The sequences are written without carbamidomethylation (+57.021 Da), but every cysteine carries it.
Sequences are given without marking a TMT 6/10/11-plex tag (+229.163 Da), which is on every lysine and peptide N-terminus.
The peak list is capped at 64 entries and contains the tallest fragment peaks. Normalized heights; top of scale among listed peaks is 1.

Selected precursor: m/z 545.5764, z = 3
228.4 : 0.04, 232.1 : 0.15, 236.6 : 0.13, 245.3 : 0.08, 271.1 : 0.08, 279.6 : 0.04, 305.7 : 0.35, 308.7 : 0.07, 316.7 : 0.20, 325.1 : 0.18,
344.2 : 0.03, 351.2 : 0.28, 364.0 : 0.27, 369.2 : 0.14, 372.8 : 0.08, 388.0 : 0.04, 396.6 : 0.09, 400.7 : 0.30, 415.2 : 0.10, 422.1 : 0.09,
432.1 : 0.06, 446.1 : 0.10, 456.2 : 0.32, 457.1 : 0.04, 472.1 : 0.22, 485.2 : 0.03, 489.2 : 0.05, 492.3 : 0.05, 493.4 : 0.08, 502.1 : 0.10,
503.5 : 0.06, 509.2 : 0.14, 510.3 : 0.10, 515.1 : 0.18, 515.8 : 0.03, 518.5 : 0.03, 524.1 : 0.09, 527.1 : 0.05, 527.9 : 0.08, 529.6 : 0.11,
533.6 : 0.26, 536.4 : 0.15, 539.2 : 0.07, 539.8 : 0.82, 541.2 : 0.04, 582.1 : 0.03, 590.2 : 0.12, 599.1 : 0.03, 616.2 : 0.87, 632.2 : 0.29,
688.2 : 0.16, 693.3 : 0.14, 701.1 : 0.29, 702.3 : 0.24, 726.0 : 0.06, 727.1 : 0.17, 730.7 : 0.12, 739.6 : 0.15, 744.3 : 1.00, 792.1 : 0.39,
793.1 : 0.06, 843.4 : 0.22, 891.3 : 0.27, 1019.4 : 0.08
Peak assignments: 232.1 y(2) +GR, 369.2 y(3) +H, 456.2 y(4) +S, 616.2 y(5) +C, 308.7 y(5)^2, 744.3 y(6) +Q, 372.8 y(6)^2, 843.4 y(7) +V, 422.1 y(7)^2, 502.1 y(8)^2 +C, 344.2 b(1) +N, 415.2 b(2) +A, 472.1 b(3) +G, 632.2 b(4) +C, 891.3 b(6) +CV, 446.1 b(6)^2, 1019.4 b(7) +Q, 590.2 b(8)^2 +C, 730.7 b(11)^2 +SHG, 693.3 b(10)-H2O^2, 539.8 parent-H2O^3, 457.1 y(4)+i
Best hit: NAGCCVQCSHGR
Conf.: 99%
PTMs: only the fixed ones
Molecular formula: C59[13C]4H104N23[15N]O21S3
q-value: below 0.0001
Residues whose order the peaks leave open: none

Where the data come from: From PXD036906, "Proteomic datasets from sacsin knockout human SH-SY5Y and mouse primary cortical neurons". The origin of the sample is Mus musculus. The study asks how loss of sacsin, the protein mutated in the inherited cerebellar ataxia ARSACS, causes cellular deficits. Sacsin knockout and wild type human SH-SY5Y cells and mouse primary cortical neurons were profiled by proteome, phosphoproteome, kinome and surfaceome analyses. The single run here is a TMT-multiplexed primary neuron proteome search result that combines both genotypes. For digestion, trypsin was used. The data were collected using CID fragmentation. Low-resolution MS/MS; allow 0.5 m/z on fragment masses.